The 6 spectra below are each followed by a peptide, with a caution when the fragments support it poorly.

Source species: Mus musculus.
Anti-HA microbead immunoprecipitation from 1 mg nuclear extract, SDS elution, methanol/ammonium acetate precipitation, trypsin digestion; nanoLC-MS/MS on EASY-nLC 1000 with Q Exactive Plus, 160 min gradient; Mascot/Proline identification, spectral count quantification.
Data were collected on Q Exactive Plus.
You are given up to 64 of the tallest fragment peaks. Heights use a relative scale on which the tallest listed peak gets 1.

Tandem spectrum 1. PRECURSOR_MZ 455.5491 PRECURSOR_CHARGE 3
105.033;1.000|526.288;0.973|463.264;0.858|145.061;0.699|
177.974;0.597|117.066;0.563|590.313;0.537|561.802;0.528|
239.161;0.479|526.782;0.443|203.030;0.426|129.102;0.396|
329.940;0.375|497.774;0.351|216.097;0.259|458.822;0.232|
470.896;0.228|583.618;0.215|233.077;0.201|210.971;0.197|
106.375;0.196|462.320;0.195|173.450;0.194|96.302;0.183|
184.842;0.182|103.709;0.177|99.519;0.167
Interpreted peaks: nothing assigned
First choice: none found

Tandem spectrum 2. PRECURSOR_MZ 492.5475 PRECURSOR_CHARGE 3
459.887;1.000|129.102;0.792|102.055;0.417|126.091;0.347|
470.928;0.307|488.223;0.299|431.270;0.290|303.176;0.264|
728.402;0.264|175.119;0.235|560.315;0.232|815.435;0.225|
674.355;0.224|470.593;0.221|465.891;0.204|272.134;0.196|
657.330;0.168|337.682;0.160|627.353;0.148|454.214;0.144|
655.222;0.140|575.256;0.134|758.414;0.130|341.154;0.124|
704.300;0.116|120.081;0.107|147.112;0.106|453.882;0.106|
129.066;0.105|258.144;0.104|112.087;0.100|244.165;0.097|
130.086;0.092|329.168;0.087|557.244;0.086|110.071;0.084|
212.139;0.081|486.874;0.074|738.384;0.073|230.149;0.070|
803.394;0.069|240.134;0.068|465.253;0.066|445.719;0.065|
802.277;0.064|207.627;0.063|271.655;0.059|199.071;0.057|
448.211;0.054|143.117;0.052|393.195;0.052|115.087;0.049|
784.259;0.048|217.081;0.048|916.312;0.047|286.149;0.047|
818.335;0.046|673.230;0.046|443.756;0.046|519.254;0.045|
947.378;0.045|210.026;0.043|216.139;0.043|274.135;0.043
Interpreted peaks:
102.055	Imm-E
112.087	Imm-R-NH3
120.081	Imm-F
175.119	y1
199.071	int(SE-H2O)
207.627	y3-NH3²⁺
216.139	y3²⁺
217.081	int(SE)
230.149	int(EK-CO)
240.134	int(EK-H2O)
258.144	int(EK)
271.655	y4-H2O²⁺
272.134	b2
286.149	y2-NH3
303.176	y2
329.168	y5-NH3²⁺
337.682	y5²⁺
341.154	b3-H3PO4
393.195	y6-H2O²⁺
431.270	y3
445.719	y7²⁺
459.887	p-H3PO4³⁺
486.874	p-NH3³⁺
488.223	b4-H3PO4
519.254	y8²⁺
560.315	y4
575.256	b5-H3PO4
655.222	b5-H2O
657.330	y5-NH3
673.230	b5
674.355	y5
704.300	b6-H3PO4
784.259	b6-H2O
802.277	b6
803.394	y6
818.335	b7-H3PO4
916.312	b7
947.378	b8-H3PO4
First choice: RDS[Phospho]FSENEKQR - 0.99

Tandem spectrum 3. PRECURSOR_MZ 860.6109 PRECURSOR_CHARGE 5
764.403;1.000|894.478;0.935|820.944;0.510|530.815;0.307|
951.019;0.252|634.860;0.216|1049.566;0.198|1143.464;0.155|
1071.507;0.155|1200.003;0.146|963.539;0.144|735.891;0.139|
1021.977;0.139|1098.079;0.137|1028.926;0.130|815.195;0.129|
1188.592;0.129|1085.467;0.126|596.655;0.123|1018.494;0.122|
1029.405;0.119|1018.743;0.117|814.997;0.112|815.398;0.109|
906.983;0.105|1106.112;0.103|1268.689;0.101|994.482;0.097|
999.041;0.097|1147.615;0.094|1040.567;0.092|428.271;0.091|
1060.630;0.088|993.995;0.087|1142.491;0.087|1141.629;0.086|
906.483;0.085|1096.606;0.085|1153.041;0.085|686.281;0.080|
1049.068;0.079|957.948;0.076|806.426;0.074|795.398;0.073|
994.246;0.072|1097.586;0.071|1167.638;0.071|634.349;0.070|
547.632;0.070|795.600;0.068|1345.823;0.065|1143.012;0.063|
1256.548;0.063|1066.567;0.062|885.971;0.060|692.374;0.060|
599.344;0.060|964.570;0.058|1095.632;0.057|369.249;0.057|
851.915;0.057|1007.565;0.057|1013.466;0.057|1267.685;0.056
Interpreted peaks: nothing assigned
First choice: unknown

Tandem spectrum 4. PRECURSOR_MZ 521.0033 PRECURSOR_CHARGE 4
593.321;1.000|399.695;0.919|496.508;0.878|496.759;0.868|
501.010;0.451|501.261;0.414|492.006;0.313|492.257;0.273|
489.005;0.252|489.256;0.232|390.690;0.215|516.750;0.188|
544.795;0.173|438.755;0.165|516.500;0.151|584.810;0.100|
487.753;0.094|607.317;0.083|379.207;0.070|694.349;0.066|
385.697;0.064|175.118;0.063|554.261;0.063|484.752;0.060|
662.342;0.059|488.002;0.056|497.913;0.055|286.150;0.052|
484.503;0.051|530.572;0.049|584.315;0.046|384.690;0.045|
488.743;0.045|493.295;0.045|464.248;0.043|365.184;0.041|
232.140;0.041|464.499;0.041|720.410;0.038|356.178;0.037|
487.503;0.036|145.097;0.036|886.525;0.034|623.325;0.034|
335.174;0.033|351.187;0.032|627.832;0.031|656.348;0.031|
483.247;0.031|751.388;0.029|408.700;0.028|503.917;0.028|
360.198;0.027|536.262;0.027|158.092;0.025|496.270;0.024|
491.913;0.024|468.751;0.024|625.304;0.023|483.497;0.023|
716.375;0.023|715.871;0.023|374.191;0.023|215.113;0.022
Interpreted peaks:
158.092	y1-NH3
175.118	y1
215.113	y2-NH3
232.140	y2
286.150	b2
356.178	b6-H2O²⁺
365.184	b6²⁺
379.207	y3
399.695	b7-H3PO4²⁺
438.755	y7²⁺
487.753	y8-NH3²⁺
488.743	y16⁴⁺
496.270	y8²⁺
496.508	p-H3PO4⁴⁺
496.759	p-H3PO4⁴⁺ M+1
516.500	p-H2O⁴⁺
516.750	p-NH3⁴⁺
530.572	b13³⁺
544.795	y9²⁺
554.261	b4-NH3
584.315	y10-H2O²⁺
584.810	y10-NH3²⁺
593.321	y10²⁺
607.317	y5
625.304	b5-NH3
627.832	y11-H3PO4²⁺
694.349	int(PPDRID)
First choice: ERERASS[Phospho]PPDRIDIFGR - 0.95

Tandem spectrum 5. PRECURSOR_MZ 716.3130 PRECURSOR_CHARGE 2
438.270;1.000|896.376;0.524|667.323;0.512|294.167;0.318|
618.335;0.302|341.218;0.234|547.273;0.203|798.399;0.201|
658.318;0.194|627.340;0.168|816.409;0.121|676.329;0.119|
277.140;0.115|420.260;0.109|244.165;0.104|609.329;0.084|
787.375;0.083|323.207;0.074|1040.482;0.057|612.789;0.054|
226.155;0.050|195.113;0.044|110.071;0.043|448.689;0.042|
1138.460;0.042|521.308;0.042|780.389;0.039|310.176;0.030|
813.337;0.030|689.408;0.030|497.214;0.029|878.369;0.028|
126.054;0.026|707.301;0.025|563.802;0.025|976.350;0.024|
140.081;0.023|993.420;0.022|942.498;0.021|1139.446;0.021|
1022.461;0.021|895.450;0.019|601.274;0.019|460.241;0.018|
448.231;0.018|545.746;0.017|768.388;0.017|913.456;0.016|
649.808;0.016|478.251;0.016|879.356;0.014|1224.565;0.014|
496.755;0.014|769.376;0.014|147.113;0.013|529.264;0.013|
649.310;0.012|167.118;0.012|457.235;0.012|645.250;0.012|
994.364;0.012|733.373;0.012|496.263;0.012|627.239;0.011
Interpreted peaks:
110.071	Imm-H
147.113	y1
167.118	int(PP-CO)
195.113	int(PP)
226.155	y2-H2O
244.165	y2
277.140	b2-NH3
294.167	b2
323.207	y3-H2O
341.218	y3
420.260	y4-H2O
438.270	y4
448.689	b8-H3PO4²⁺
460.241	b4-H2O
478.251	b4
497.214	b9-H3PO4²⁺
521.308	y5-H3PO4
545.746	b10-H3PO4²⁺
547.273	b5-H3PO4
601.274	y5-H2O
627.239	b5-H2O
645.250	b5
667.323	p-H3PO4²⁺
707.301	p-H2O²⁺
787.375	y7
813.337	b7
896.376	b8-H3PO4
976.350	b8-H2O
993.420	b9-H3PO4
1040.482	y10-H3PO4
1138.460	y10
1139.446	y10 M+1
First choice: HRPSS[Phospho]PAT[Phospho]PPPK - 0.98

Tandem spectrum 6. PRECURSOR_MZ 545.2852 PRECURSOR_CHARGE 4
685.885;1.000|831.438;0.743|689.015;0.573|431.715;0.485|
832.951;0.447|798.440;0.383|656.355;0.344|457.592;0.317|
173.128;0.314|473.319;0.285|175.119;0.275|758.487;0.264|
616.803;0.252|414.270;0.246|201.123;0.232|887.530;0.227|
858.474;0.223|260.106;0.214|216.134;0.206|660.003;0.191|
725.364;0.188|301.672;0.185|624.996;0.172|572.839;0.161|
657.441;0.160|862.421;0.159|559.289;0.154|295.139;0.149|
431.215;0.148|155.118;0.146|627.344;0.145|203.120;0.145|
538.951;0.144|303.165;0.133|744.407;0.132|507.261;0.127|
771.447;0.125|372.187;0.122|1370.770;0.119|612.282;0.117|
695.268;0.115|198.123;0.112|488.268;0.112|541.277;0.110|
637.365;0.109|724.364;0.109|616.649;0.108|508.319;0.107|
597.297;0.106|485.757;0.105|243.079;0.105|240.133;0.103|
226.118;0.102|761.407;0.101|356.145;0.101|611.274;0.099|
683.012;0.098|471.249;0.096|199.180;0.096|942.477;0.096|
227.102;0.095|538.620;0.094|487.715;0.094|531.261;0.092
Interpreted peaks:
173.128	a2
175.119	y1
198.123	int(PQ-CO)
201.123	b2
216.134	int(SK)
226.118	int(PQ)
227.102	int(PE)
303.165	int(SSK)
356.145	int(PEE)
457.592	y12³⁺
473.319	y4
508.319	y9²⁺
572.839	y10²⁺
637.365	y11²⁺
657.441	y6
660.003	y17³⁺
685.885	y12²⁺
689.015	y18³⁺
758.487	y7
798.440	y14²⁺
887.530	y8
1370.770	y12
First choice: ISSKS[Phospho]PQPEEKETLAGLKR - 0.95